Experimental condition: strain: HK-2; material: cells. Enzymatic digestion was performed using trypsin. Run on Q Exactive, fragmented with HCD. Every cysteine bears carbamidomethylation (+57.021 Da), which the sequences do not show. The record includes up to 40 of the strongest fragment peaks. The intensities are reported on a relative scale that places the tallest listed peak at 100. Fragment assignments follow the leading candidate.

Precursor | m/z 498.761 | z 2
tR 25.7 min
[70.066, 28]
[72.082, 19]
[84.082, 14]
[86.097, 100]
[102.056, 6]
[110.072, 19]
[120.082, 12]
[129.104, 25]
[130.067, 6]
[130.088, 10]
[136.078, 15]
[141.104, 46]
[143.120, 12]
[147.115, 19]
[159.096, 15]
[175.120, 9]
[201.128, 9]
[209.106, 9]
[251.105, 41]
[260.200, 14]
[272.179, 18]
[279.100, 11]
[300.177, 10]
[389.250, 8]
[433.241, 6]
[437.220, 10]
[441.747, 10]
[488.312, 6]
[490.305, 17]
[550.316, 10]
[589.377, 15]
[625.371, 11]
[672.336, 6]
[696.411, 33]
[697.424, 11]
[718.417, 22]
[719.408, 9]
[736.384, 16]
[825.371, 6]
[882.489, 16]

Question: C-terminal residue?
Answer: Arginine [R].

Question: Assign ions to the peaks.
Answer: 175.120 -> y1 +R, 389.250 -> y3 +LT, 490.305 -> y4 +T, 589.377 -> y5 +V, 718.417 -> y6 +E, 279.100 -> b2 +DY, 251.105 -> a2, 72.082 -> imm(V), 86.097 -> imm(L/I), 102.056 -> imm(E), 136.078 -> imm(Y)

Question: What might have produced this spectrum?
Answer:
1. DYEVTLTR (99%)

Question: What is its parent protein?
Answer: Interleukin-6 receptor subunit beta (IL6ST, P40189), residues 365 to 372.

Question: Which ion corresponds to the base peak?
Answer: At m/z 86.097: imm(L/I), corresponding to the immonium ion of leucine or isoleucine.